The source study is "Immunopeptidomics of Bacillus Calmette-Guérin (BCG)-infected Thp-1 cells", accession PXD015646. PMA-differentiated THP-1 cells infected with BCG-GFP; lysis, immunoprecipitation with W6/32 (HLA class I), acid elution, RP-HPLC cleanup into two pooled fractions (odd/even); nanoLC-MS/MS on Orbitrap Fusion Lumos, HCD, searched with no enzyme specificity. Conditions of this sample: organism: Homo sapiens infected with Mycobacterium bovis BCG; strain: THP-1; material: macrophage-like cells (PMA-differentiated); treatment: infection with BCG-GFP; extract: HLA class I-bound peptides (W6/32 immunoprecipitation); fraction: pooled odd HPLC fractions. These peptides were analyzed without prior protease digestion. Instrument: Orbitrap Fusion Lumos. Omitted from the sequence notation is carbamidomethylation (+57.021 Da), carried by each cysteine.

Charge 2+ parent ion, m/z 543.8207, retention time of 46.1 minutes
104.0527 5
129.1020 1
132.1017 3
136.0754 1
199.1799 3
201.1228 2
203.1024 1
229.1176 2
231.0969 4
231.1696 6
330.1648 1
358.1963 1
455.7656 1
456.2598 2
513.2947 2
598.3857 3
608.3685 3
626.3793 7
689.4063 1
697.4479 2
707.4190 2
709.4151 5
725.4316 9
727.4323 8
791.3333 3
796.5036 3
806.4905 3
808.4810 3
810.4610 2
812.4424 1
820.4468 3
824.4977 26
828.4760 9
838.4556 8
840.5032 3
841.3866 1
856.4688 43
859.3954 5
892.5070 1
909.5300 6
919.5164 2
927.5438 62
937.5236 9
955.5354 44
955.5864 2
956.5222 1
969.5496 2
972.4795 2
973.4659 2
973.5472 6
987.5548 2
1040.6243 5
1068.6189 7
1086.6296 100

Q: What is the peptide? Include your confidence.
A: MPRKITEVL
ID confidence: very high

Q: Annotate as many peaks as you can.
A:
104.0527	imm M
132.1017	y1
231.1696	y2
330.1648	internal-TEV
513.2947	b4
598.3857	a5
608.3685	b5-H2O
626.3793	b5
709.4151	b6-H2O
725.4316	internal-PRKITE
727.4323	b6
828.4760	a7
838.4556	b7-H2O
856.4688	b7
927.5438	a8
937.5236	b8-H2O
955.5354	b8
955.5864	y8
1086.6296	p